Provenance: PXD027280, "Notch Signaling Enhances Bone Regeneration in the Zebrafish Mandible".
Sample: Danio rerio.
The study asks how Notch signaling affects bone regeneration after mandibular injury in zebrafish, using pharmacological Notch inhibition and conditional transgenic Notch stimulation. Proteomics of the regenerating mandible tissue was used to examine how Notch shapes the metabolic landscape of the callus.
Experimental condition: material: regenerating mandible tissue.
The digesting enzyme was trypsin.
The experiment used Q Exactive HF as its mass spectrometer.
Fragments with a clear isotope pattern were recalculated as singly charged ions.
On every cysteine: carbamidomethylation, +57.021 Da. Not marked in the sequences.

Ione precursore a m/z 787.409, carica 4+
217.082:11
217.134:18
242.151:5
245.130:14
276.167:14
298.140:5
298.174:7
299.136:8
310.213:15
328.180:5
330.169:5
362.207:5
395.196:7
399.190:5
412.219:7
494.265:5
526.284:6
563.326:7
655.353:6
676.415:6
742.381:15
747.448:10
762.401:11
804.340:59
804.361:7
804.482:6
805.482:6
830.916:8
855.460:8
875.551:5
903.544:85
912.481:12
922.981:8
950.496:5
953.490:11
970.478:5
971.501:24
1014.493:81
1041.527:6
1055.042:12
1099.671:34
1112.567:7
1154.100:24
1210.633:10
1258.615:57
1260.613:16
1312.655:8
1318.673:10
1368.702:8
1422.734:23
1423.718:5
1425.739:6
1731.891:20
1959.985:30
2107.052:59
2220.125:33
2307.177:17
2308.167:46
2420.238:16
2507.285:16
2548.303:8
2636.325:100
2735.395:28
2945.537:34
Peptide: no confident match
Measured neutral mass: 3145.607 Da